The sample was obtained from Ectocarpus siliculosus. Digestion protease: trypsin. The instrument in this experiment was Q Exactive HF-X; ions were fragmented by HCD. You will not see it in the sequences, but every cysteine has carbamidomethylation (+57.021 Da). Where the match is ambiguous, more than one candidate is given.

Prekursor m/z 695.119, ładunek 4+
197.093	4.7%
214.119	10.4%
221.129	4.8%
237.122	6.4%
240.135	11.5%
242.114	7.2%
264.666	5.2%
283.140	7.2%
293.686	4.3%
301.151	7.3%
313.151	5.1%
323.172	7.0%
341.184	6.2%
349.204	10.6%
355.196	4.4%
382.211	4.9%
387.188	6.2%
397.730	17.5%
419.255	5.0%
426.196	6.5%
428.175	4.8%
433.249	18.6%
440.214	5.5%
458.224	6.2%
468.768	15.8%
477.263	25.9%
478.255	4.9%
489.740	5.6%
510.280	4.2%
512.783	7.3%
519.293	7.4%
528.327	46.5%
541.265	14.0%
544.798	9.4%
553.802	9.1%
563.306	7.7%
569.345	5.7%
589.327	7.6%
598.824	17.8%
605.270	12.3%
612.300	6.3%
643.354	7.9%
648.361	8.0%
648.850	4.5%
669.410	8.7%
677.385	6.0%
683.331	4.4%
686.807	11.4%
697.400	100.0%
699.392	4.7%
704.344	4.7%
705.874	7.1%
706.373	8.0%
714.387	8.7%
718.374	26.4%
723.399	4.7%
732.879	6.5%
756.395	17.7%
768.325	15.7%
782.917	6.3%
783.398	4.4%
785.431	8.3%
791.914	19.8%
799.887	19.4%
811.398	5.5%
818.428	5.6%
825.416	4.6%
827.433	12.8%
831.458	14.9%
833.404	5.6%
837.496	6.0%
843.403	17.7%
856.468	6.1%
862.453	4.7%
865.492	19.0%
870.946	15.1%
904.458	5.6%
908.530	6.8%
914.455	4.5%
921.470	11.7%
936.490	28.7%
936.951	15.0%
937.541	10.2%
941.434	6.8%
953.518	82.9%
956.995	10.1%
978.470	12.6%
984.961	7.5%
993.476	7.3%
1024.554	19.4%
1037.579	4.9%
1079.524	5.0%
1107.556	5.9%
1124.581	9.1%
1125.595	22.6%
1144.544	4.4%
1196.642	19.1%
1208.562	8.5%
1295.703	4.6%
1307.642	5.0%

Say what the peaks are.
y(4) = 528.327, y(4)^2+ = 264.666, y(5) = 643.354, y(6) = 714.387, y(7) = 785.431, y(8) = 856.468, y(9) = 953.518, y(9)^2+ = 477.263, y(10) = 1024.554, y(10)^2+ = 512.783, y(11) = 1125.595, y(11)^2+ = 563.306, y(12) = 1196.642, y(12)^2+ = 598.824, y(13) = 1295.703, y(13)^2+ = 648.361, y(14)^2+ = 705.874, y(15)^2+ = 756.395, y(16)^2+ = 791.914, y(17)^2+ = 827.433, y(18)^2+ = 870.946, y(19)^2+ = 921.470, y(20)^2+ = 956.995, b(5) = 569.345, b(6) = 697.400, b(6)^2+ = 349.204, b(7)^2+ = 397.730, b(8) = 865.492, b(8)^2+ = 433.249, b(9)^2+ = 468.768, b(10) = 1037.579, b(10)^2+ = 519.293, y(9)-NH3 = 936.490, y(16)-NH3^2+ = 783.398, y(24)-H2O^2+ = 1124.581, b(3)-NH3 = 382.211, b(11)-H2O^2+ = 553.802, b(12)-H2O^2+ = 589.327, b(15)-H2O^2+ = 732.879, b(17)-NH3^2+ = 818.428, b(19)-NH3^2+ = 904.458, a(6) = 669.410, a(8) = 837.496, internal PAA = 240.135, internal GQP = 283.140, internal PAAT = 341.184, internal ATDV = 387.188, internal PAAAD = 426.196, y(14)^2+ isotope = 706.373

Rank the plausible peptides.
LRELGQPAATSAATDVATAPAAADPQRK, 99%
Probably co-isolated: VNSVSPGHVETPIYGEM(+15.99)PR [z=3] - b(2) = 214.119, b(3) = 301.151, y(5) = 605.270, y(8) = 978.470, y(9) = 1079.524, y(10) = 1208.562